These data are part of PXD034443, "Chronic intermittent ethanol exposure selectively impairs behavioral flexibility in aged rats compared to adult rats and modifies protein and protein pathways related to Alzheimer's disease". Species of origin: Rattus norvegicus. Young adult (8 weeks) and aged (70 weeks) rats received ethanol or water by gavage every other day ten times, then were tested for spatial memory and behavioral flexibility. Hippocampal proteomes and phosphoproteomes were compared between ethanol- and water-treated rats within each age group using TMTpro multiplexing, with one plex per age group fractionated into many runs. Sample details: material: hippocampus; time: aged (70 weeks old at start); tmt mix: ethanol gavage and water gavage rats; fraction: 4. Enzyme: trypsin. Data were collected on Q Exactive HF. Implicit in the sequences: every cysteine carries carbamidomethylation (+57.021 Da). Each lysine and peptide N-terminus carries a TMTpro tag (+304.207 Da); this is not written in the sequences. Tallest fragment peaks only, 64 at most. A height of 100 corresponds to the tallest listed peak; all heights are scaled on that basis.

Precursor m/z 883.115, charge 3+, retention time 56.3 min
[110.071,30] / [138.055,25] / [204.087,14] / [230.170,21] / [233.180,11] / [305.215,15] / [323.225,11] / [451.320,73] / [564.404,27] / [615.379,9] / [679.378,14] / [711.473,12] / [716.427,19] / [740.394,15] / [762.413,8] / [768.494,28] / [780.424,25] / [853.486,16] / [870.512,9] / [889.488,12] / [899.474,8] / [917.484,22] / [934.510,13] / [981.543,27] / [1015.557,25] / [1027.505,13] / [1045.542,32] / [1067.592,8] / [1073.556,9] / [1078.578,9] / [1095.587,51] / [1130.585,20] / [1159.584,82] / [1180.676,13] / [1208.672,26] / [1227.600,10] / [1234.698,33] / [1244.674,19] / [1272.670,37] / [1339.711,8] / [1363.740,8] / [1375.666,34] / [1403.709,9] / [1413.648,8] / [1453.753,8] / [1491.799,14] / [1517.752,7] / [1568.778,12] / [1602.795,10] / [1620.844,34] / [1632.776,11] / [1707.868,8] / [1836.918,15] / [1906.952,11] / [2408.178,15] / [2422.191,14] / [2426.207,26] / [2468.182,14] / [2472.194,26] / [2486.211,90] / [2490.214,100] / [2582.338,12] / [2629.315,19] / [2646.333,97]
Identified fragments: 451.320 y1, 564.404 y2, 711.473 y3, 768.494 y4, 1015.557 y6, 1130.585 y7, 1375.666 y9, 1602.795 y11, 679.378 b4, 780.424 b5, 917.484 b6, 1045.542 b7, 1159.584 b8, 1272.670 b9, 1403.709 b10, 1517.752 b11, 1632.776 b12, 1227.600 y8-NH3, 615.379 b4-CH4SO, 716.427 b5-CH4SO, 762.413 b5-H2O, 853.486 b6-CH4SO, 899.474 b6-H2O, 981.543 b7-CH4SO, 1095.587 b8-CH4SO, 1208.672 b9-CH4SO, 1339.711 b10-CH4SO, 1453.753 b11-CH4SO, 1568.778 b12-CH4SO, 889.488 a6, 1244.674 a9, 110.071 immonium H, 305.215 tag ion
Best candidate: GAM[Oxidation]VTHQNIMNDCSGFIK, very high, 99%
Bonds covered: 13 of 17
From protein: Long-chain-fatty-acid--CoA ligase 1 (Acsl1, P18163)
Organism: Rattus norvegicus
Stretches of unproven order: G1-V4, C13-S14